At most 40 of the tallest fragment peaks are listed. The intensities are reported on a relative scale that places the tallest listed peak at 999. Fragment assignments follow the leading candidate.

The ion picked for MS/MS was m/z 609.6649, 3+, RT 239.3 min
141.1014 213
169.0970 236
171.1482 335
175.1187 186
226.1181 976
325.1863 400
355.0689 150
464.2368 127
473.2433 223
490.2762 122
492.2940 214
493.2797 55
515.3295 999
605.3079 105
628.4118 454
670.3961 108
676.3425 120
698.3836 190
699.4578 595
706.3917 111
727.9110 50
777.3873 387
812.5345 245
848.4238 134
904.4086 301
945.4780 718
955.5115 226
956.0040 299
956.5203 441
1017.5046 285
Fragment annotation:
m/z 945.48: y9
m/z 777.39: y7
m/z 473.24: y9++
m/z 698.38: b6
m/z 175.12: y1
m/z 848.42: y8
m/z 464.24: y9-H2O++
m/z 490.28: y4
m/z 676.34: y6
m/z 605.31: y5
m/z 727.91: y14++
Peptide matches:
#1 WADLVLIAPATADLMAR 99%
PTMs: none
Chemical formula: C83H135N21O23S
Calculated mass: 1825.9760 Da
Error: -1.7 ppm
Intensity explained: 26%
Cleavages seen: 9 of 16
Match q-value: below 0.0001
Protein: Coenzyme A biosynthesis bifunctional protein CoaBC (dfp, Q88C96)
Location: 82-98
Order not fixed by the main ion series: W1-D3, L4-L6, I7-A8, L14-A16
Another precursor seems to contribute: VAQQGAYDAIIALGAVIR (3+, m/z 610.35): y5 515.33, y6 628.41, y8 812.53, b9 904.41

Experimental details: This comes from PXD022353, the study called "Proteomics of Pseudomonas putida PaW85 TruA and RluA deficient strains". Species sampled: Pseudomonas putida KT2440. Sample details: strain: PaW85 (KT2440 isogenic); material: whole cells; genotype: rluA deletion; medium: M9 glucose + casamino acids; time: mid-log phase. The enzyme used for digestion was trypsin. The mass spectrometer was LTQ Orbitrap XL.